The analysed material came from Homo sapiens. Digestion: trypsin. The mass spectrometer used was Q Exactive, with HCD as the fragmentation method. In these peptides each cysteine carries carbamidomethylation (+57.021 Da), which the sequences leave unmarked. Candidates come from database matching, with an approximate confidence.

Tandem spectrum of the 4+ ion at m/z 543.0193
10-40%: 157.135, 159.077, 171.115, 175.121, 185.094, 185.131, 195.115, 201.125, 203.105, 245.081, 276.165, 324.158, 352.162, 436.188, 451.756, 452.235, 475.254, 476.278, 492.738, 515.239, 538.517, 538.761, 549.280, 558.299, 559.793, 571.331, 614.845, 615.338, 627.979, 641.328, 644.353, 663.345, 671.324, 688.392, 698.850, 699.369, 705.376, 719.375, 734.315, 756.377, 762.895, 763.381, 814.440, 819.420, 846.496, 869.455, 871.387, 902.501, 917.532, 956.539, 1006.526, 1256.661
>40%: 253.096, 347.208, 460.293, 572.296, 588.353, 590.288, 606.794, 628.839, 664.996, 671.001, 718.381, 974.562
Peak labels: 475.254 = y4; 590.288 = y5; 718.381 = y6; 902.501 = y8; 451.756 = y8^2; 559.793 = y10^2; 641.328 = y11^2; 705.376 = y12^2; 762.895 = y13^2; 819.420 = y14^2; 627.979 = y16^3; 671.001 = y17^3; 159.077 = b2; 814.440 = y7-NH3; 871.387 = b8-NH3; 436.188 = b8-NH3^2; 538.517 = p-H2O^4; 538.761 = p-NH3^4
Match: GTEDELDKYSEALKDAQEK (secure, 99%)
Modified residues: none; Formula: C91H145N23O38; Share of listed intensity explained: 25%; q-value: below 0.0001; Observed mass: 2168.048 Da
Probable second peptide in the scan: DHVYLQLHHLPPEQLATR, 4+, precursor 542.55. Ions: 175.121 = y1; 253.096 = b2; 347.208 = y3; 460.293 = y4; 588.353 = y5; 756.377 = b6; 1006.526 = b8; 1256.661 = b10